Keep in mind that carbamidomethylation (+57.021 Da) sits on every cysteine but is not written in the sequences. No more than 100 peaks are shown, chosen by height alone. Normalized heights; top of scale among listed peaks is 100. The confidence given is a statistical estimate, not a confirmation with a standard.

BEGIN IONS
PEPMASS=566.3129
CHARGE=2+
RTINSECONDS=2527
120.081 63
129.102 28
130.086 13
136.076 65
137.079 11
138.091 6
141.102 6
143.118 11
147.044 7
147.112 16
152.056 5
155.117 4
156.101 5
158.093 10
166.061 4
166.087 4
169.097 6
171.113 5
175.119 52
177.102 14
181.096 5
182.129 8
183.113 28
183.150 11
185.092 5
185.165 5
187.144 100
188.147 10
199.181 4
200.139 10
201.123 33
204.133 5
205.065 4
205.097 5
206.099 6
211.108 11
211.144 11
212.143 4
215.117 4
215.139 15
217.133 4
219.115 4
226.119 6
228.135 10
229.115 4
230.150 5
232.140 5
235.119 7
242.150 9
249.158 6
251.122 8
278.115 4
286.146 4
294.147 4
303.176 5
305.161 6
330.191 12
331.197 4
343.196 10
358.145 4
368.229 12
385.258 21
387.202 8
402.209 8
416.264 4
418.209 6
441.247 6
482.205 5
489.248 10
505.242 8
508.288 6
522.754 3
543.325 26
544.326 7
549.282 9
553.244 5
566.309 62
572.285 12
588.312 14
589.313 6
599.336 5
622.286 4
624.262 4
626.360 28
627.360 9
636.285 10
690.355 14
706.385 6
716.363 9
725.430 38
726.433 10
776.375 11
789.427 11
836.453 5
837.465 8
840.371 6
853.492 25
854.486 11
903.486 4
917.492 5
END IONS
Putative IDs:
  TLQVM[Oxidation]GTPIR (99%)
Formula: C48H86N14O15S; Calculated monoisotopic mass: 1130.6118 Da; Precursor mass error: -0.5 ppm; Cleavages seen: 6 of 9; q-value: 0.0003; Protein: GTPase Der (der, B4EZS9); Residues: 451-460; Observed mass: 1130.611 Da
Annotated peaks: 175.119 is y1 | 385.258 is y3 | 543.325 is y5 | 690.355 is y6 | 789.427 is y7 | 917.492 is y8 | 215.139 is b2 | 343.196 is b3 | 158.093 is y1-NH3 | 368.229 is y3-NH3 | 626.360 is y6-CH4SO | 725.430 is y7-CH4SO | 853.492 is y8-CH4SO | 572.285 is b5-NH3 | 187.144 is a2 | 566.309 is p²⁺ | 188.147 is a2 isotope | 544.326 is y5 isotope | 627.360 is y6-CH4SO isotope | 726.433 is y7-CH4SO isotope

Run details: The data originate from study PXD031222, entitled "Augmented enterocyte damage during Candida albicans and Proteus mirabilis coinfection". Species in the dataset: Candida albicans and Proteus mirabilis HI4320. Sample details: strain: HI4320; medium: KBM cell culture medium; treatment: none (unconditioned medium); time: 5 h. Enzymatic digestion was performed using trypsin. For these measurements the instrument was Q Exactive HF.